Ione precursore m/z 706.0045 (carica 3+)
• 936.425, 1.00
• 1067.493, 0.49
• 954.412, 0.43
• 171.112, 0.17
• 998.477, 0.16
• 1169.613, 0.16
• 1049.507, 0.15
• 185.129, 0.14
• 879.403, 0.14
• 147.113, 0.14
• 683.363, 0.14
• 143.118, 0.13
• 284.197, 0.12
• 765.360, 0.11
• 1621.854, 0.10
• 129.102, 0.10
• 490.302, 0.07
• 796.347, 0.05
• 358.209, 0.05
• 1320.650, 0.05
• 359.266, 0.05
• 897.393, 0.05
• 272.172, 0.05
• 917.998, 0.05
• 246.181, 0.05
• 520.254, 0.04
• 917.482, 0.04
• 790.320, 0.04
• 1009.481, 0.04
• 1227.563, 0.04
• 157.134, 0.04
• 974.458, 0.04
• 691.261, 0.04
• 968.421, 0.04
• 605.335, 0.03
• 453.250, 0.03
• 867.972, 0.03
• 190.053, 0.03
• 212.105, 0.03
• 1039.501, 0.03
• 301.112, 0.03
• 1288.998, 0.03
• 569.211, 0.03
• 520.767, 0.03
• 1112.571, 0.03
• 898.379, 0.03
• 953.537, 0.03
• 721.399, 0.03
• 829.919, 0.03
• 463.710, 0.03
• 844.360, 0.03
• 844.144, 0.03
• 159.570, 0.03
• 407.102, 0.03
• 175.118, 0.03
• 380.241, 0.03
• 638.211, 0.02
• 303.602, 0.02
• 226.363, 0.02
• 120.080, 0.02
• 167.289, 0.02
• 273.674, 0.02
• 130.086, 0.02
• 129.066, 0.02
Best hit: VAEC[Carbamidomethyl]AHQTGLIGNC[Carbamidomethyl]DMLVK, 99%
Mods: carbamidomethylation on C4 and carbamidomethylation on C14 | Chemical formula: C87H146N26O29S3 | Error: +0.3 ppm | Matched intensity: 64% | Protein: Sentrin-specific protease 8 isoform X1 (LOC113492619, A0A7E5VCF3) | Residues: 174-192 | Species: Trichoplusia ni | Precursor neutral mass: 2114.992 Da | Order not shown by the fragments: V1-A2, E3-Q7
Matched peaks:
mz,ion
129.102,y1-H2O
130.086,y1-NH3
143.118,a2
147.113,y1
171.112,b2
246.181,y2
284.197,int(GLI)
359.266,y3
407.102,int(C[Carbamidomethyl]DM)
490.302,y4
605.335,y5
765.360,y6
796.347,b7
879.403,y7
897.393,b8
936.425,y8
954.412,b9
1039.501,a10
1049.507,y9
1067.493,b10
1320.650,y12

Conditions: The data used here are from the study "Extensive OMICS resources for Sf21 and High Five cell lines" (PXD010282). Organisms in this study: Spodoptera frugiperda and Trichoplusia ni. Sample details: strain: High Five; material: cells; extract: tryptic peptides, high pH reversed-phase prefractionated; method: MaxQuant Andromeda peak list, HCD FTMS. Digest: trypsin. Peaks come from MaxQuant's processed lists, in which most multiply charged fragments are given as 1+.